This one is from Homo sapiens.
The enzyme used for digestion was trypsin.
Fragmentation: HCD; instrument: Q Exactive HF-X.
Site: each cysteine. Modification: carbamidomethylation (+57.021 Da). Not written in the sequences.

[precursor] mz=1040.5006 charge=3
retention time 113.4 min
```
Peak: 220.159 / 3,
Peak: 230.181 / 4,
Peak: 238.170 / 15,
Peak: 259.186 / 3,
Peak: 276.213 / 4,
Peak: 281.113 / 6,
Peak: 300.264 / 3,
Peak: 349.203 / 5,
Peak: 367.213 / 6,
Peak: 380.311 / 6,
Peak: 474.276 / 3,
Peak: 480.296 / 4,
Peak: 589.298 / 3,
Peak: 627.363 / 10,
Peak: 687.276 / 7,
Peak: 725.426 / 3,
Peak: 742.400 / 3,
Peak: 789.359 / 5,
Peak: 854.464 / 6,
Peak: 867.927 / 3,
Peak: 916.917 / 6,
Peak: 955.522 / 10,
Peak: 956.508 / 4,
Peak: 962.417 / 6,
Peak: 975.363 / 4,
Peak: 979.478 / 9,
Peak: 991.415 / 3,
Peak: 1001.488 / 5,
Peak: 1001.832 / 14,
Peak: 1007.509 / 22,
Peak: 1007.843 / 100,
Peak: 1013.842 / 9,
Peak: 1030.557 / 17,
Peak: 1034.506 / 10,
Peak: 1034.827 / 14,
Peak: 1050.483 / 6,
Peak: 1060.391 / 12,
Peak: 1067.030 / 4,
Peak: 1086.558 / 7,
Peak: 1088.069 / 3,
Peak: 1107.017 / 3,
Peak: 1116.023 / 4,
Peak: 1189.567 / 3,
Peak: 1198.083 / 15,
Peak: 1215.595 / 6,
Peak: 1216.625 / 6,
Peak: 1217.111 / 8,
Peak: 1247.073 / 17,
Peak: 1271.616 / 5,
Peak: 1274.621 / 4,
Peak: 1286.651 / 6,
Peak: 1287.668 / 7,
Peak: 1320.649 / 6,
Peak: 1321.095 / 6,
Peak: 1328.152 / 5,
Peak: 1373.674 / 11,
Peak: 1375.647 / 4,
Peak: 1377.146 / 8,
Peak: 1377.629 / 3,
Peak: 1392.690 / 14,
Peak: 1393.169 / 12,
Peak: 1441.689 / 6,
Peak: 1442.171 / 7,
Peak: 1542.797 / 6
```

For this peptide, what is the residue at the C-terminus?
Lysine (K).

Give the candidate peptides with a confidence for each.
IR[Label:13C(6)]S[Phospho]EDEEDLGNAR[Label:13C(6)]PSAPSTLFDFLESK[Label:2H(4)] [firm, 99%]

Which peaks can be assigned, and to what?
{"prec-98^3": 1007.843, "b22^2": 1247.073, "y19^2": 1030.557, "y2": 238.170, "b22-98^2": 1198.083, "prec-17^3": 1034.827, "b25-98^2": 1392.690, "b8": 1060.391, "y25-98^2": 1373.674, "prec-18^3": 1034.506, "y5": 627.363, "b24^2": 1377.146, "y22^2": 1217.111, "b5": 687.276, "y11": 1287.668, "y9-17": 1086.558, "b19-18^2": 1050.483, "b8-98": 962.417, "y3": 367.213, "b16^2": 916.917, "y14": 1542.797, "b13^2": 789.359, "y3-18": 349.203, "b23-98^2": 1271.616, "b24-98^2": 1328.152, "y23^2": 1274.621, "b2": 276.213, "y4": 480.296, "b20-98^2": 1067.030, "b20^2": 1116.023, "y2-18": 220.159, "y20^2": 1088.069, "b21^2": 1189.567, "b2-17": 259.186, "b4-98": 474.276, "b5-98": 589.298, "b16-98^2": 867.927, "y6": 742.400, "b20-18^2": 1107.017}

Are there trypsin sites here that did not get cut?
No, none.

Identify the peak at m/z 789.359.
m/z 789.359 is b13^2: the first 13 residues (IRSEDEEDLGNAR), charge 2+.

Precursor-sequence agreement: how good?
Using the theoretical m/z of 1040.5018, one obtains an error of -1.2 ppm.